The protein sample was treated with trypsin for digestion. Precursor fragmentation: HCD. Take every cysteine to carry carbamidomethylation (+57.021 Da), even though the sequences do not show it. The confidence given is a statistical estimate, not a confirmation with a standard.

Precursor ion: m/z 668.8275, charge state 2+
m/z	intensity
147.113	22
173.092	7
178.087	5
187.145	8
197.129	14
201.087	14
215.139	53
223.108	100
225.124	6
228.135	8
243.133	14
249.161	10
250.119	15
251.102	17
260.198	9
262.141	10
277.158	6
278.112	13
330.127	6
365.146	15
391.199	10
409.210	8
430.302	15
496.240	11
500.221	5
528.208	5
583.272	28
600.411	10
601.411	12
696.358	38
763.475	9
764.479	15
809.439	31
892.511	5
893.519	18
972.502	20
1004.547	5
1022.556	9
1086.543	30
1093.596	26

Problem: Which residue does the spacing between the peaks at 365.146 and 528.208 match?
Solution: A gap of 163.062 fits tyrosine (Y), residue mass 163.063.

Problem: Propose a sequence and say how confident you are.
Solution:
1) SYNYLLSSFDK: 99%

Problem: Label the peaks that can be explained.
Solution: y1 (147.113); y2 (262.141); y3 (409.210); y4 (496.240); y5 (583.272); y6 (696.358); y7 (809.439); y8 (972.502); y9 (1086.543); b2 (251.102); b3 (365.146); b4 (528.208); y3-H2O (391.199); a2 (223.108); int(YN-CO) (250.119); int(YN) (278.112)
Probable second peptide in the scan: ELAEEYGIGLIK, charge 2, m/z 667.87; its peaks: b2 (243.133); y2 (260.198); y4 (430.302); y6 (600.411); y7 (763.475); y8 (892.511)